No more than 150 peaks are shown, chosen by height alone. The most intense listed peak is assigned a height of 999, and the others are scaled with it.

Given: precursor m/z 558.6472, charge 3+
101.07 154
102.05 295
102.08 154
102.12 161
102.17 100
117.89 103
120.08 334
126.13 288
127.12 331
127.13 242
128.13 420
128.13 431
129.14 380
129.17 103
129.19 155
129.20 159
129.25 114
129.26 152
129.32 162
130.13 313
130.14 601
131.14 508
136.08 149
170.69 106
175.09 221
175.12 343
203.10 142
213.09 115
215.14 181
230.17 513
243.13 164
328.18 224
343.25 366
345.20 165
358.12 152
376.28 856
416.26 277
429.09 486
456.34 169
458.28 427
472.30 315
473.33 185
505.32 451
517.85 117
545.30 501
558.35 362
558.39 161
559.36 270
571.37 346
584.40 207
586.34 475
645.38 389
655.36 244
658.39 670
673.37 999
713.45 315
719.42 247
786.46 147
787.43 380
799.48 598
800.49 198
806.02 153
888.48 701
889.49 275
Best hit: [TMT6plex]-LENSLTELEQLR
Match confidence: almost certain, 99%
Error: -0.1 ppm
From protein: Nucleoprotein TPR (Tpr, F1MA98)
Species: Rattus norvegicus
Precursor neutral mass: 1672.920 Da
Marked peaks: 101.07: Q immonium, 102.05: E immonium, 126.13: reporter, 127.12: reporter, 127.13: reporter, 128.13: reporter, 128.13: reporter, 129.14: reporter, 130.13: reporter, 130.14: reporter, 131.14: reporter, 175.12: y1, 230.17: tag ion, 343.25: b1, 416.26: y3, 472.30: b2, 545.30: y4, 586.34: b3, 645.38: a4, 655.36: b4-H2O, 658.39: y5, 673.37: b4, 786.46: b5, 787.43: y6, 888.48: y7

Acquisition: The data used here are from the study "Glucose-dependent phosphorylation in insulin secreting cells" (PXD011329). Material from Rattus norvegicus was analysed. Protein cleavage by trypsin. The measurements were made on LTQ Orbitrap Elite.